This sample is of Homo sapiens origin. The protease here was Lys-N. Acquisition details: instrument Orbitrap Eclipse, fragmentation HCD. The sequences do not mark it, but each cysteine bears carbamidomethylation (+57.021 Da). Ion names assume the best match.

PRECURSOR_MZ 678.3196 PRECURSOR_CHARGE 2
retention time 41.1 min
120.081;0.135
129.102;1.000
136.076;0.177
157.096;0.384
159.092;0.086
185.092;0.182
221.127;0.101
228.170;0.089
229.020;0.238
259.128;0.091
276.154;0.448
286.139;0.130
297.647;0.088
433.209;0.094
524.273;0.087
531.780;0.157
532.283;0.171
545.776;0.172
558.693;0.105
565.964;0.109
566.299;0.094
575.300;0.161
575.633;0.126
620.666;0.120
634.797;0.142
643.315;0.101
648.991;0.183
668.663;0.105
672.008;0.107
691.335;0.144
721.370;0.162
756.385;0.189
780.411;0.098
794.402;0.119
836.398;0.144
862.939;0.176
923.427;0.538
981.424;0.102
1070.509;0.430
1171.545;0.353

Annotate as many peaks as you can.
276.154 y2; 721.370 y7; 836.398 y8; 923.427 y9; 1070.509 y10; 1171.545 y11; 634.797 y12(2+); 185.092 b2; 286.139 b3; 433.209 b4; 981.424 b10; 259.128 y2-NH3; 157.096 a2; 228.170 VK internal; 120.081 immonium F

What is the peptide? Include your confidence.
SPTFSDSTSAVKE
ID confidence: 99%